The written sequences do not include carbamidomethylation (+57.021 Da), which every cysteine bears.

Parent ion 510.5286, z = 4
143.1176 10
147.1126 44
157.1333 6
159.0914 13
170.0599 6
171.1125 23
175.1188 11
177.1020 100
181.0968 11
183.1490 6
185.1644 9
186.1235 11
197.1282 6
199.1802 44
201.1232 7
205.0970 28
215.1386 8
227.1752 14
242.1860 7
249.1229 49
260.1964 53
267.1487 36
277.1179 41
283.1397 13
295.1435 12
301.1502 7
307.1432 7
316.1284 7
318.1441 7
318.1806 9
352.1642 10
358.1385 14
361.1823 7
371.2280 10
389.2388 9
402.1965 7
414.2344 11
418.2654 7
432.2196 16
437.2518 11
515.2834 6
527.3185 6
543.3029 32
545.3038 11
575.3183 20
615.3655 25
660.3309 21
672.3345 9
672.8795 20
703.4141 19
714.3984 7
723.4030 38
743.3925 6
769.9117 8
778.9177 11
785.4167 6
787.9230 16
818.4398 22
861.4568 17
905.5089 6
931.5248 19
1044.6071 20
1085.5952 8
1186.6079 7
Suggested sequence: IGFFETN[Deamidated]GKLIDKWEIK [0.99]
Chemical formula: C97H147N21O27 | Calculated monoisotopic mass: 2038.0775 Da | Precursor error: +3.8 ppm | Share of listed intensity explained: 44% | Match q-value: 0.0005 | Order not fixed by the main ion series: I1-G2, G8-K9
Interpreted peaks: 147.11: y1 | 260.20: y2 | 389.24: y3 | 575.32: y4 | 703.41: y5 | 818.44: y6 | 931.52: y7 | 1044.61: y8 | 615.37: y10^2 | 672.88: y11^2 | 723.40: y12^2 | 787.92: y13^2 | 861.46: y14^2 | 171.11: b2 | 318.18: b3 | 242.19: y2-H2O | 371.23: y3-H2O | 714.40: y12-H2O^2 | 778.92: y13-H2O^2 | 660.33: b12-NH3^2 | 143.12: a2 | 301.15: int. N[Deamidated]GK | 352.16: int. GFF | 402.20: int. TN[Deamidated]GK | 414.23: int. N[Deamidated]GKL | 159.09: immonium W

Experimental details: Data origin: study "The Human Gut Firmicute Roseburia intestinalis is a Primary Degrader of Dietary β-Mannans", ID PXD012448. Sample species: Roseburia intestinalis L1-82. Mid-exponential cultures; bead-beating lysis, TCA precipitation, SDS-PAGE cut into five slices, in-gel tryptic digestion, C18 ZipTip desalting; nanoLC-MS/MS on Q Exactive; MaxQuant label-free quantification. Sample details: strain: L1-82; genome: PRJNA30005; medium: YCFA with 0.5% glucose; time: mid-exponential phase. The sample was digested using trypsin. Spectra from Q Exactive, fragmentation method HCD.